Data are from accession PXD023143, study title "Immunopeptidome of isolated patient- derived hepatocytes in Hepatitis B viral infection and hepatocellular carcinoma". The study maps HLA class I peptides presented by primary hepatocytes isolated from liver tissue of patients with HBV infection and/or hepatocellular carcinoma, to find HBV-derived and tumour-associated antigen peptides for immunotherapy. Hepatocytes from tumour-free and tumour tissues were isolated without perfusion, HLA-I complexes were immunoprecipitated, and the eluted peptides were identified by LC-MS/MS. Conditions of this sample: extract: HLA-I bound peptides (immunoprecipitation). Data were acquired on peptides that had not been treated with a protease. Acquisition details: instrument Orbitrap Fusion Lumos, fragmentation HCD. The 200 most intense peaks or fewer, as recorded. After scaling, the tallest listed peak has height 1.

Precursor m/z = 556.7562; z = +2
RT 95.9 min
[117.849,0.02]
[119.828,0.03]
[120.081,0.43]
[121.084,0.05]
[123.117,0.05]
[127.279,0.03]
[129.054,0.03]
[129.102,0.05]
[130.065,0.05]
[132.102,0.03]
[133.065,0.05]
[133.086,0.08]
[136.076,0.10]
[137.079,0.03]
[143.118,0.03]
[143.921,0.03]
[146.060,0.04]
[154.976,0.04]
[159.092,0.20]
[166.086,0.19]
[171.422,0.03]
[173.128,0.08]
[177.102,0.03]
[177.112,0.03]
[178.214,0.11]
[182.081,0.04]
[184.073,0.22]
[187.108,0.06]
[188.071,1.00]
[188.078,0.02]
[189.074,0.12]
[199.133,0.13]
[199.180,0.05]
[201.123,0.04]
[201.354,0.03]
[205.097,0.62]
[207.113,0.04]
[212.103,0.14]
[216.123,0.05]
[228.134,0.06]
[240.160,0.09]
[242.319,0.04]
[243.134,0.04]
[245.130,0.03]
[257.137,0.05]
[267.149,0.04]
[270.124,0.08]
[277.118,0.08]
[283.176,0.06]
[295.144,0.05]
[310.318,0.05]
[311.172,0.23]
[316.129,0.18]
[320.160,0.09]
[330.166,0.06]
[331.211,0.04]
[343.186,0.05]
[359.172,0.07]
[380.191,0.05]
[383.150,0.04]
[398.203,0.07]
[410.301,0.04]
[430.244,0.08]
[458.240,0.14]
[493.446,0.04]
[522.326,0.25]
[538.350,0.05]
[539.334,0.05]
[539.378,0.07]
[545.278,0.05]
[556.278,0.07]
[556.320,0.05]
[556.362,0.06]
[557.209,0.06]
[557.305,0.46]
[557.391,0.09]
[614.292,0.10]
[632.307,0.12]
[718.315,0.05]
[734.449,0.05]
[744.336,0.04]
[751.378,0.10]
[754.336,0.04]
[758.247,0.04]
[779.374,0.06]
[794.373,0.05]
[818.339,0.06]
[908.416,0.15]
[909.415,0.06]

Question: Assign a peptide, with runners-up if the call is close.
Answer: FPNVSSFEW [high]

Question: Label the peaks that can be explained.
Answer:
  120.081 imm F
  121.084 imm F isotope
  159.092 imm W
  205.097 y1
  245.130 b2
  311.172 int PNV
  316.129 y2-H2O
  359.172 b3
  398.203 int PNVS
  430.244 a4
  458.240 b4
  545.278 b5
  614.292 b6-H2O
  632.307 b6
  751.378 a7
  754.336 y6
  779.374 b7
  908.416 b8
  909.415 b8 isotope

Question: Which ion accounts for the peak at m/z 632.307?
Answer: Assignment for m/z 632.307: b6, i.e. the first 6 residues (FPNVSS), charge 1+.

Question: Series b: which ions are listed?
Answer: b2, b3, b4, b5, b6, b7 and b8.

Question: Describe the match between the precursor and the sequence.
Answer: Expected m/z 556.7560; deviation +0.3 ppm.

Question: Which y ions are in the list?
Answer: y1 and y6.